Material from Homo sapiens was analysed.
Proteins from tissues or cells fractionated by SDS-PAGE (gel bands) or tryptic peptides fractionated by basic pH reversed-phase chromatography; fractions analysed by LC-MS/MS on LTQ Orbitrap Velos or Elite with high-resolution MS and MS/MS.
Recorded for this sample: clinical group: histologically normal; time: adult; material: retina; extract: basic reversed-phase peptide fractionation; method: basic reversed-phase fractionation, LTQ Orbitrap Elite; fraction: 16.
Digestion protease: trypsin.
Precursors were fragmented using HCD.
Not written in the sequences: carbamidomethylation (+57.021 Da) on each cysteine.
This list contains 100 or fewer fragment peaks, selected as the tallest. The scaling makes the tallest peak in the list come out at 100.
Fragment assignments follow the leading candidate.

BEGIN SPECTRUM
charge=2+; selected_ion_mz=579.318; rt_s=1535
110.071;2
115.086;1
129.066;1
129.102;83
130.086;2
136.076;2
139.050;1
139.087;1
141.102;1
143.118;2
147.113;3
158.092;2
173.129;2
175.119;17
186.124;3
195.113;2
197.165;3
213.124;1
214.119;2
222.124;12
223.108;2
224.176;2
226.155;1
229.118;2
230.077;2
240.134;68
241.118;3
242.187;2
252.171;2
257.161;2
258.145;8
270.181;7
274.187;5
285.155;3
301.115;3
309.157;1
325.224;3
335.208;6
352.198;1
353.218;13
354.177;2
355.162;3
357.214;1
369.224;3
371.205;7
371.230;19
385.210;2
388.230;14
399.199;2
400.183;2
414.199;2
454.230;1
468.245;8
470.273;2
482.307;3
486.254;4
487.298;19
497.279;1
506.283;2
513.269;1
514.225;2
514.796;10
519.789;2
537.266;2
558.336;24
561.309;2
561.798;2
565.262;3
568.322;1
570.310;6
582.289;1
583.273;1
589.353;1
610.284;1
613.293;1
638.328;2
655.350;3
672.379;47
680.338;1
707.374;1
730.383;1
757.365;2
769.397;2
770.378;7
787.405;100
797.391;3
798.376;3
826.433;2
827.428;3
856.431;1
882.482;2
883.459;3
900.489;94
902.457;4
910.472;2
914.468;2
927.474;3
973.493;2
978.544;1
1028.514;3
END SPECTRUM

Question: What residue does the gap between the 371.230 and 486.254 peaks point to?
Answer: The match is aspartate (D): gap 115.024, residue mass 115.027.

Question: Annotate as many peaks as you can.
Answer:
| m/z | ion |
|---|---|
| 787.405 | y(7) |
| 900.489 | y(8) |
| 240.134 | b(2)-18 |
| 672.379 | y(6) |
| 558.336 | y(5) |
| 487.298 | y(4) |
| 371.230 | b(3) |
| 175.119 | y(1) |
| 388.230 | y(3) |
| 353.218 | b(3)-18 |
| 514.796 | y(9)^2+ |
| 468.245 | b(4)-18 |
| 258.145 | b(2) |
| 770.378 | y(7)-17 |
| 371.205 | y(3)-17 |
| 570.310 | p-18^2+ |
| 274.187 | y(2) |
| 486.254 | b(4) |
| 883.459 | y(8)-17 |
| 655.350 | y(6)-17 |
| 301.115 | int(DNA) |
| 285.155 | int(NAV) |
| 186.124 | int(VN-28) |
| 241.118 | b(2)-17 |
| 399.199 | int(NAVN) |
| 400.183 | int(DNAV) |
| 769.397 | y(7)-18 |
| 470.273 | y(4)-17 |
| 414.199 | int(IDNA) |
| 158.092 | y(1)-17 |
| 257.161 | y(2)-17 |
| 214.119 | int(VN) |
| 506.283 | y(9)-17^2+ |
| 882.482 | y(8)-18 |
| 229.118 | int(ID) |
| 230.077 | int(DN) |
| 242.187 | int(KI) |
| 583.273 | b(5)-17 |
| 582.289 | b(5)-18 |
| 357.214 | int(KID) |

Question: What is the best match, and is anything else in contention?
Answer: EKIDNAVNVR, 99%

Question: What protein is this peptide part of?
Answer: Threonine--tRNA ligase 2, cytoplasmic (TARS3, A2RTX5), residues 759 to 768.